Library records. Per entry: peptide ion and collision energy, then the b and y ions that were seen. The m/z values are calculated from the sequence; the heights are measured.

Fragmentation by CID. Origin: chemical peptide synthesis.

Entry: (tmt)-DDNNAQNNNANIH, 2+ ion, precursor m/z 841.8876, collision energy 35
269.161 7 y2
345.197 17 b1
383.204 9 y3
454.241 11 y4
460.224 37 b2
498.236 2 y9(2+)
568.284 9 y5
574.267 9 b3
612.279 5 y11(2+)
669.793 3 y12(2+)
682.327 15 y6
688.310 31 b4
759.347 44 b5
796.370 23 y7
887.406 62 b6
924.428 3 y8
995.465 10 y9
1001.449 30 b7
1109.508 5 y10
1115.491 26 b8
1223.551 26 y11
1229.534 22 b9
1300.572 33 b10
1338.578 16 y12
1414.615 42 b11
1527.698 100 b12

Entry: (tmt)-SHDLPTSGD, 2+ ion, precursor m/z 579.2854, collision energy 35
278.098 3 y3
341.690 5 b4(2+)
390.216 6 b5(2+)
440.740 10 b6(2+)
454.261 3 b2
476.199 78 y5
484.256 6 b7(2+)
512.767 7 b8(2+)
569.288 18 b3
589.283 7 y6
682.372 100 b4
880.473 3 b6

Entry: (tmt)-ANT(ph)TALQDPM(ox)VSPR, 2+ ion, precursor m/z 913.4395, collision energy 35
359.204 2 y3
415.250 1 b2
702.360 64 y6
768.349 2 b5
817.387 4 y7
881.433 100 b6
945.446 3 y8
1009.492 5 b7
1058.530 3 y9
1124.519 47 b8
1129.567 3 y10
1230.615 11 y11
1467.675 2 b11

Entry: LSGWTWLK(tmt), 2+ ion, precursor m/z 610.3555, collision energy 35
201.123 1 b2
376.276 99 y1
388.747 3 y4(2+)
444.224 20 b4
481.787 4 y5(2+)
489.360 100 y2
510.297 6 y6(2+)
545.272 20 b5
553.813 4 y7(2+)
675.439 82 y3
731.351 27 b6
776.487 79 y4
844.435 22 b7
962.566 3 y5
1019.588 4 y6

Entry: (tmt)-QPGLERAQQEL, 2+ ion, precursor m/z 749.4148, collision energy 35
358.229 51 b1
455.769 4 b6(2+)
491.288 2 b7(2+)
512.303 2 b3
555.317 6 b8(2+)
570.804 2 y10(2+)
588.299 1 y5
619.346 18 b9(2+)
625.387 6 b4
683.867 47 b10(2+)
744.400 5 y6
754.430 4 b5
873.442 3 y7
910.531 2 b6
981.568 2 b7
986.527 2 y8
1043.548 4 y9
1109.626 3 b8
1140.601 100 y10

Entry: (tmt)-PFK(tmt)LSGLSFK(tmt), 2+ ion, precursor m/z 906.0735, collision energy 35
327.223 3 b1
376.276 100 y1
474.291 14 b2
490.803 8 y7(2+)
516.336 4 b5(2+)
523.344 29 y2
544.847 11 b6(2+)
601.389 17 b7(2+)
610.376 34 y3
644.905 17 b8(2+)
669.431 12 y8(2+)
718.439 20 b9(2+)
723.460 14 y4
742.966 8 y9(2+)
780.482 36 y5
831.549 61 b3
867.514 68 y6
944.633 38 b4
980.598 50 y7
1031.665 21 b5
1088.687 25 b6
1201.771 34 b7
1288.803 25 b8
1337.856 13 y8
1435.871 29 b9
1484.924 5 y9

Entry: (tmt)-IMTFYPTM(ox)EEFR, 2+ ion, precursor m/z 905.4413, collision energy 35
322.187 71 y2
343.254 66 b1
451.230 33 y3
463.208 4 y7(2+)
474.295 31 b2
544.740 1 y8(2+)
575.342 35 b3
580.273 8 y4
618.274 5 y9(2+)
668.798 1 y10(2+)
722.411 55 b4
727.308 4 y5
734.318 6 y11(2+)
828.356 7 y6
885.474 100 b5
925.408 39 y7
982.527 3 b6
1083.575 9 b7
1088.472 28 y8
1230.610 14 b8
1235.540 21 y9
1336.588 28 y10
1359.653 27 b9
1467.628 73 y11
1488.695 57 b10
1635.764 21 b11

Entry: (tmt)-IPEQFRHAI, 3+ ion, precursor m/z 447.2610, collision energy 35
203.139 5 y2
322.187 3 y5(2+)
340.198 2 y3
343.254 12 b1
386.217 12 y6(2+)
440.307 1 b2
496.299 4 y4
499.264 3 y8(2+)
500.793 14 b6(2+)
569.350 100 b3
604.841 33 b8(2+)
643.367 9 y5
697.408 3 b4
771.426 2 y6

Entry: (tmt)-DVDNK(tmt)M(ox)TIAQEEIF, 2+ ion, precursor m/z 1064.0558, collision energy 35
345.197 6 b1
444.266 3 b2
537.255 1 y4
559.292 44 b3
639.842 5 b7(2+)
665.314 4 y5
673.335 3 b4
696.384 10 b8(2+)
727.892 1 y10(2+)
731.902 11 b9(2+)
736.351 2 y6
784.913 5 y11(2+)
795.932 19 b10(2+)
842.427 4 y12(2+)
860.453 31 b11(2+)
924.974 100 b12(2+)
950.483 6 y8
981.516 77 b13(2+)
1030.593 7 b5
1177.629 4 b6
1278.676 2 b7
1391.760 5 b8
1462.798 5 b9
1568.819 20 y11
1590.856 1 b10
1683.846 2 y12
1782.915 3 y13

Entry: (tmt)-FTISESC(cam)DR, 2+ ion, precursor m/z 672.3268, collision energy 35
290.146 3 y2
377.239 27 b1
433.687 10 y7(2+)
450.177 8 y3
478.286 31 b2
537.209 91 y4
591.370 36 b3
666.251 2 y5
678.402 12 b4
753.283 41 y6
807.445 80 b5
866.367 24 y7
894.477 19 b6
967.415 67 y8
1054.508 10 b7
1169.535 100 b8

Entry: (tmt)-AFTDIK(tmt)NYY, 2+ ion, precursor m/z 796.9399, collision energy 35
301.207 13 b1
448.276 12 b2
549.323 9 b3
567.850 20 b6(2+)
624.871 64 b7(2+)
646.840 3 y8(2+)
664.350 100 b4
706.403 100 b8(2+)
777.434 10 b5
816.445 15 y4
929.529 76 y5
1044.556 9 y6
1134.692 1 b6
1145.604 18 y7
1292.672 16 y8